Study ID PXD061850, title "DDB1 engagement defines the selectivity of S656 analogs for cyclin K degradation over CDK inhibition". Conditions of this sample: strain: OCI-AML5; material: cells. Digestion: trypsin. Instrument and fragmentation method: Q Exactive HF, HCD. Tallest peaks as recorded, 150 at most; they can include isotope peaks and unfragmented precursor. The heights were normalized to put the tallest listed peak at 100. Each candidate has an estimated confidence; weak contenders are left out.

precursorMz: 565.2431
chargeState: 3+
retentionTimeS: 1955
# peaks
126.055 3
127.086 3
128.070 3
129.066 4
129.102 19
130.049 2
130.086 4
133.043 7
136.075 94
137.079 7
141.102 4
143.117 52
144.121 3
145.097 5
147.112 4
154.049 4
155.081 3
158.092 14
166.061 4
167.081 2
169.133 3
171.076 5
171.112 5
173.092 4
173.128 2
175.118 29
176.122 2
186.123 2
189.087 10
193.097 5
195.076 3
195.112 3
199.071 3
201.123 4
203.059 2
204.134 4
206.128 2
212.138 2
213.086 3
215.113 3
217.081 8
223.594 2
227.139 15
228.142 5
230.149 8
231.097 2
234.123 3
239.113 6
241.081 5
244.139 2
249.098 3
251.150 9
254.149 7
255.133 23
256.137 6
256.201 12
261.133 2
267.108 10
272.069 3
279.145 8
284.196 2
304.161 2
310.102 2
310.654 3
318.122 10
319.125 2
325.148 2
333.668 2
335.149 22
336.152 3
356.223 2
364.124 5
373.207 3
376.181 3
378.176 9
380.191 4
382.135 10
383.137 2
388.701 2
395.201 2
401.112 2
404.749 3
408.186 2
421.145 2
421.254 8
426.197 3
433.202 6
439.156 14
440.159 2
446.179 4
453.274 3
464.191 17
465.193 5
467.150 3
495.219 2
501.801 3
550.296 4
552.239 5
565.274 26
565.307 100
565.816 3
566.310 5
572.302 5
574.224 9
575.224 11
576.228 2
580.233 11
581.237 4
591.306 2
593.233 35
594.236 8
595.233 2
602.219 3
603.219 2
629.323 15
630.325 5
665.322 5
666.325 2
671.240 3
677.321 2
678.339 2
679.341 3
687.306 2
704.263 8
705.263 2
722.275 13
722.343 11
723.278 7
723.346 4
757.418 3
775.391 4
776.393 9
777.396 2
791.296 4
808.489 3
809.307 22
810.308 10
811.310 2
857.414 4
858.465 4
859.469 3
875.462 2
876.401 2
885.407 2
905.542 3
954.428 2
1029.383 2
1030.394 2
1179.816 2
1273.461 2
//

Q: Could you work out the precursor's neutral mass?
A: Take the m/z, subtract 1.00728, multiply what remains by 3, and you get 1692.707 Da.

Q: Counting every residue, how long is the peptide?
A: Its length is 13 residues.

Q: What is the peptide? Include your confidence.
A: [+57.0215]-IIHEDGYSEEEC[+57.0215]R (90%)

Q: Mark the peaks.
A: 133.043 = imm C(cam), 136.075 = imm Y, 137.079 = imm Y iso1, 143.117 = a1, 144.121 = a1 iso1, 158.092 = y1-17, 171.112 = b1, 175.118 = y1, 176.122 = y1 iso1, 189.087 = SE-28 internal, 199.071 = SE-18 internal, 217.081 = SE internal, 223.594 = y3-18^2+, 239.113 = HE-28 internal, 249.098 = HE-18 internal, 251.150 = IH internal, 256.201 = a2, 267.108 = HE internal, 284.196 = b2, 318.122 = y2-17, 319.125 = y2-17 iso1, 335.149 = y2, 336.152 = y2 iso1, 364.124 = HED-18 internal, 380.191 = IHE internal, 382.135 = HED internal, 383.137 = HED internal iso1, 421.254 = b3, 439.156 = HEDG internal, 440.159 = HEDG internal iso1, 446.179 = y3-18, 464.191 = y3, 465.193 = y3 iso1, 495.219 = IHED internal, 550.296 = b4, 575.224 = y4-18, 576.228 = y4-18 iso1, 593.233 = y4, 594.236 = y4 iso1, 665.322 = b5, 666.325 = b5 iso1, 704.263 = y5-18, 705.263 = y5-18 iso1, 722.275 = y5, 722.343 = b6, 723.278 = y5 iso1, 723.346 = b6 iso1, 791.296 = y6-18, 809.307 = y6, 810.308 = y6 iso1, 811.310 = y6 iso2, 857.414 = a7, 885.407 = b7, 954.428 = b8-18, 1029.383 = y8, 1030.394 = y8 iso1, 1273.461 = y10

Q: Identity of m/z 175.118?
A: mz=175.118; ion=y1; description=the last residue (R), charge 1+

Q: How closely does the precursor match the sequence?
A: The theoretical value, m/z 565.2423, yields a relative error of +1.5 ppm.

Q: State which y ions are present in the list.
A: y1, y2, y3, y4, y5, y6, y8 and y10.